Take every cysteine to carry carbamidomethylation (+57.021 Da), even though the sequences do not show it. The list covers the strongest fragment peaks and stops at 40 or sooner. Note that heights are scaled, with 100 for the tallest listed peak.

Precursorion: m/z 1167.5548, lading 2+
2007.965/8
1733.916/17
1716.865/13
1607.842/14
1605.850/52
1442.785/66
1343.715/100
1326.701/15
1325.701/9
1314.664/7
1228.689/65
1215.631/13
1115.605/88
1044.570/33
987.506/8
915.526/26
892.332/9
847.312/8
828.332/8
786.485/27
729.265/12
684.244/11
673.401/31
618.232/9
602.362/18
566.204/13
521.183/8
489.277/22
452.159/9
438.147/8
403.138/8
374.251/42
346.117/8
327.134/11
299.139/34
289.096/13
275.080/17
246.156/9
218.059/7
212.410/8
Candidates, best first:
* YYGGCQYVDIAEQ[Deamidated]LAIDRAK: 0.99
Elemental formula: C103H156N26O34S | Error: -2.0 ppm | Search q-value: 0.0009 | Measured neutral mass: 2333.095 Da | Order not fixed by the main ion series: G3-C5, R18-K20
Annotation:
y3 374.251
y4 489.277
y5 602.362
y6 673.401
y7 786.485
y8 915.526
y9 1044.570
y10 1115.605
y11 1228.689
y12 1343.715
y13 1442.785
y14 1605.850
y15 1733.916
y18 2007.965
b2 327.134
b6 729.265
b7 892.332
y12-H2O 1325.701
y12-NH3 1326.701
y15-NH3 1716.865
a2 299.139
internal GC 218.059
internal GGC 275.080
internal CQ 289.096
internal GCQ 346.117
internal GGCQ 403.138
internal YGGC 438.147
internal CQY 452.159

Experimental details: Sample species: Hyphomicrobium sp. MC8b. Digestion of the proteins employed trypsin. Acquisition was done on Q Exactive HF.